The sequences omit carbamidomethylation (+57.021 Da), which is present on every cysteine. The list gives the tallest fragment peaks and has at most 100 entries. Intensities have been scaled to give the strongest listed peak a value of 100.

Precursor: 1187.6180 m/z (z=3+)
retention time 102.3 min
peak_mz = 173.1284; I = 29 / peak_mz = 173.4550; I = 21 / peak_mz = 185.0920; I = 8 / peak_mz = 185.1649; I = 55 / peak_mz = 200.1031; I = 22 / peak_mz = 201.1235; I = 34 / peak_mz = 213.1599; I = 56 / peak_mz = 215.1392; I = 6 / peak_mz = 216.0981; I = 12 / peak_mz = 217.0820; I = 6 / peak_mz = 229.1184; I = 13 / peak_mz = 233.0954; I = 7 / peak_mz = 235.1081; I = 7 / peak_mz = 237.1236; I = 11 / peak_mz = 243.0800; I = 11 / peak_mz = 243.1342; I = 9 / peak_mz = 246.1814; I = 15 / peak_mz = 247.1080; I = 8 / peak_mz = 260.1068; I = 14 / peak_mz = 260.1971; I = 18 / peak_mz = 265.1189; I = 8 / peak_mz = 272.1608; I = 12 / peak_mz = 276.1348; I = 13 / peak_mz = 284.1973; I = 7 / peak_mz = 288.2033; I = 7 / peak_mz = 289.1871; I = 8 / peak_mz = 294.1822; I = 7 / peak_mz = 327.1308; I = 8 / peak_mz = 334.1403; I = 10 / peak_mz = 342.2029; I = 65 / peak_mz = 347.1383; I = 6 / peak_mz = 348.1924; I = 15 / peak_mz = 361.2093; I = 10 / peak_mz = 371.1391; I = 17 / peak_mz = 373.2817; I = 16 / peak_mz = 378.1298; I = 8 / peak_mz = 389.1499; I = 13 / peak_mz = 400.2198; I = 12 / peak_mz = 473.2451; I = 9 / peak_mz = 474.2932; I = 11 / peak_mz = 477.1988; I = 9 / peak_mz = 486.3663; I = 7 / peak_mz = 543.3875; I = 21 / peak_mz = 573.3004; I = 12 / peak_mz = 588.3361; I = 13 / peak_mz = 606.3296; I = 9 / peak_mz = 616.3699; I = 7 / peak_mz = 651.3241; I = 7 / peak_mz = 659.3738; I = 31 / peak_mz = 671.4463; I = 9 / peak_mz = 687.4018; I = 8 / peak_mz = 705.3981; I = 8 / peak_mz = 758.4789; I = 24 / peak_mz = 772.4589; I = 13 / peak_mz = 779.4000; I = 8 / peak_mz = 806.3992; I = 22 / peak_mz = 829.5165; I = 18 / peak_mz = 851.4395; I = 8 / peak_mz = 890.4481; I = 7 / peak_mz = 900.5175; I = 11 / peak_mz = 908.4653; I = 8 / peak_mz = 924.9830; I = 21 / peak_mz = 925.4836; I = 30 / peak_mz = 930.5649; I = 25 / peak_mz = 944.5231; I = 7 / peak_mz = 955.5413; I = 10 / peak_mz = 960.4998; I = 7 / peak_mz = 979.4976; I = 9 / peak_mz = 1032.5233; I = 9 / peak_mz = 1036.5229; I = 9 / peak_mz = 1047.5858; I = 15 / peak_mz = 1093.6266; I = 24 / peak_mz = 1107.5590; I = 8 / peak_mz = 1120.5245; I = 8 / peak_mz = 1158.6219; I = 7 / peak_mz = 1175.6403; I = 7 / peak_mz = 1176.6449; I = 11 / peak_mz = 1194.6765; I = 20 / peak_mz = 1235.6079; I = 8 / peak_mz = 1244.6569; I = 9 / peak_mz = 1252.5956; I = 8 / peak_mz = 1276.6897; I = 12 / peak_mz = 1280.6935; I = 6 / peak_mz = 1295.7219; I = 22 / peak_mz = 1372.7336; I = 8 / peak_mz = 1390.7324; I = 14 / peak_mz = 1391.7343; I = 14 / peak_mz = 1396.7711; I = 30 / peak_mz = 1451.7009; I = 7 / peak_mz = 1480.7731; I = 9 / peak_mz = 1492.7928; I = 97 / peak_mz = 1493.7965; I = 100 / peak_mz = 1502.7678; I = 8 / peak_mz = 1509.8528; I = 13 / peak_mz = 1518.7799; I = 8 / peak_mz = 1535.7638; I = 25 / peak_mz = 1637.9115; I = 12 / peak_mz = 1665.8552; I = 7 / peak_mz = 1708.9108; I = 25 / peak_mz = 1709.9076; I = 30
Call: LVEMQSEGGAAGTVHGSLQAGALTTTYTASQGLLLK (0.99)
Modified residues: none
Formula: C153H254N42O53S
Precursor error: +3.6 ppm
Share of listed intensity explained: 35%
Backbone bonds with an ion: 20 of 35
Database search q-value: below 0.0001
Order not fixed by the main ion series: L1-V2, S6-E7, G8-H15, G16-A20, G21-A22, L35-K36
Fragment matches:
260.1971: y2+ +LK
373.2817: y3+ +L
486.3663: y4+ +L
543.3875: y5+ +G
671.4463: y6+ +Q
758.4789: y7+ +S
829.5165: y8+ +A
930.5649: y9+ +T
1093.6266: y10+ +Y
1194.6765: y11+ +T
1295.7219: y12+ +T
1396.7711: y13+ +T
1509.8528: y14+ +L
1637.9115: y16+ +GA
1047.5858: y21++
1372.7336: y29++
1480.7731: y31++ +SE
213.1599: b2+ +LV
342.2029: b3+ +E
473.2451: b4+ +M
185.1649: a2+
200.1031: internal GAA
284.1973: internal GLL
347.1383: internal MQS
371.1391: internal EMQ-H2O
389.1499: internal EMQ
400.2198: internal SLQA

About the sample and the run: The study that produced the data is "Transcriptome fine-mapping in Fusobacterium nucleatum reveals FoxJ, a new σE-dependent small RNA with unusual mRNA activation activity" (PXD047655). Species sampled: Fusobacterium nucleatum subsp. nucleatum ATCC 23726. Conditions of this sample: strain: ATCC 23726; material: cells; genome: NZ_CP028109.1. Digested with trypsin. The instrument in this experiment was Orbitrap Fusion; ions were fragmented by HCD.